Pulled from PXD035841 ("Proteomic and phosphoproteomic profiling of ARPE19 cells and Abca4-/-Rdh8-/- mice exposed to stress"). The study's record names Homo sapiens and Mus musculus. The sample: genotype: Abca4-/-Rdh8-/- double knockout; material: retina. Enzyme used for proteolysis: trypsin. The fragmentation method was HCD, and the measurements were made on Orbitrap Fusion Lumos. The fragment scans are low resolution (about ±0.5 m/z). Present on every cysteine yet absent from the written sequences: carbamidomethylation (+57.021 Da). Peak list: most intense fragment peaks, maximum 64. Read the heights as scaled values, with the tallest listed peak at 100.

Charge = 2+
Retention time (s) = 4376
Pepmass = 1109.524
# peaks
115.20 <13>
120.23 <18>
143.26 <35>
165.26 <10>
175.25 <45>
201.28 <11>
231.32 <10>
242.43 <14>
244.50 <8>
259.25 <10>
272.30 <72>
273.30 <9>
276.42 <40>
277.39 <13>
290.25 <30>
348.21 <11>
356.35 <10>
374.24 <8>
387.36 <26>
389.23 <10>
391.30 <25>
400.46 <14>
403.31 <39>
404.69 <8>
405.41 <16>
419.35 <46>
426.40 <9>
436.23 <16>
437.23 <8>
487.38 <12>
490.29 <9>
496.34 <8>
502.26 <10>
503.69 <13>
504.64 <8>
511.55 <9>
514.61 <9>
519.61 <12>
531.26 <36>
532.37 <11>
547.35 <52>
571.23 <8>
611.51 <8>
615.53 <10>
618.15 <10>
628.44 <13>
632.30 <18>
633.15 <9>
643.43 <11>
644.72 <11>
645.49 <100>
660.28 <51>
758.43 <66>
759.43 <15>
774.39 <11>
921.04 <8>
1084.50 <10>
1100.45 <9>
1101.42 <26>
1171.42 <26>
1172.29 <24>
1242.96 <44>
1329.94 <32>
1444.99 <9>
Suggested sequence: AAEFQLNDSASYYLNQLDR (very high, 99%)
Modified residues: none
Formula: C97H144N26O34
Theoretical neutral mass: 2217.0338 Da
Backbone bonds with an ion: 15 of 18
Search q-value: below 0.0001
From protein: Guanine nucleotide-binding protein G(t) subunit alpha-2 (Gnat2, P50149)
Protein's organism: Mus musculus
Observed mass: 2217.033 Da
Interpreted peaks:
115.20: a2
120.23: imm F
143.26: b2
175.25: y1
272.30: b3
290.25: y2
391.30: a4
403.31: y3
419.35: b4
531.26: y4
532.37: y4 isotope
547.35: b5
628.44: y5-NH3
632.30: a6
643.43: b6-NH3
645.49: y5
660.28: b6
758.43: y6
759.43: y6 isotope
774.39: b7
1084.50: y8
1100.45: precursor-H2O++
1242.96: y10
1329.94: y11
1444.99: y12